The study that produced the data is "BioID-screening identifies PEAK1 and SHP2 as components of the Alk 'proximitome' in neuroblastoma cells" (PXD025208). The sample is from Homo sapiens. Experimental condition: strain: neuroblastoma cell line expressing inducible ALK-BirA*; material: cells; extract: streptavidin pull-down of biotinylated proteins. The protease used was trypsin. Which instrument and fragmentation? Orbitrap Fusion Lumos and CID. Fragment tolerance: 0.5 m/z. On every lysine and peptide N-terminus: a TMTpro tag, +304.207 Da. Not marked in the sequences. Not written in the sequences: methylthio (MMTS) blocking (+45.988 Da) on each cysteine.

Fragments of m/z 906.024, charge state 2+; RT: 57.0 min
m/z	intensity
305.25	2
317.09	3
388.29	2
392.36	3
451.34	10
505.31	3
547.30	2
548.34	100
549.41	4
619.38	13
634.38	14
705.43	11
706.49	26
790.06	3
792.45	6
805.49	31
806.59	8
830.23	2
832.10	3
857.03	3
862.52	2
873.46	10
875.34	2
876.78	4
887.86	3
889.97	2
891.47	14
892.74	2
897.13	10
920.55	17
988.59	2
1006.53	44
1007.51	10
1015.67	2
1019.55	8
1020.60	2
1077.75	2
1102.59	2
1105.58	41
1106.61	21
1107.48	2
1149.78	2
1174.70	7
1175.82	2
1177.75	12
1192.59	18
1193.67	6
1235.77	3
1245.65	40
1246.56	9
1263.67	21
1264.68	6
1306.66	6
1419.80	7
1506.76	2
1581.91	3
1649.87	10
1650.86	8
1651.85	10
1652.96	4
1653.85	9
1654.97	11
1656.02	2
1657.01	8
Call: SIEASVDVSAPK - 99%
PTMs: only the fixed ones
Molecular formula: C67[13C]14H137N15[15N]4O26
Bonds covered: 11 of 11
Species: Homo sapiens
Precursor neutral mass: 1810.033 Da
Residues whose order the peaks leave open: none
Annotated peaks:
y2 548.34
b7 1006.53
b8 1105.58
b10-H2O 1245.65
y5 805.49
y4 706.49
b10 1263.67
y8 1106.61
b9 1192.59
y6 920.55
b3 634.38
b6 891.47
y3 619.38
y9 1177.75
b4 705.43
b6-H2O 873.46
precursor-H2O++ 897.13
b7 iso1 1007.51
y1 451.34
b10-H2O iso1 1246.56
y5 iso1 806.59
y7 1019.55
b9-H2O 1174.70
y11 1419.80
b9 iso1 1193.67
b10 iso1 1264.68
y10 1306.66
b5 792.45
y2 iso1 549.41
a10 1235.77
b2 505.31
b1 392.36
b9-H2O iso1 1175.82
y8 iso1 1107.48
y7 iso1 1020.60
b7-H2O 988.59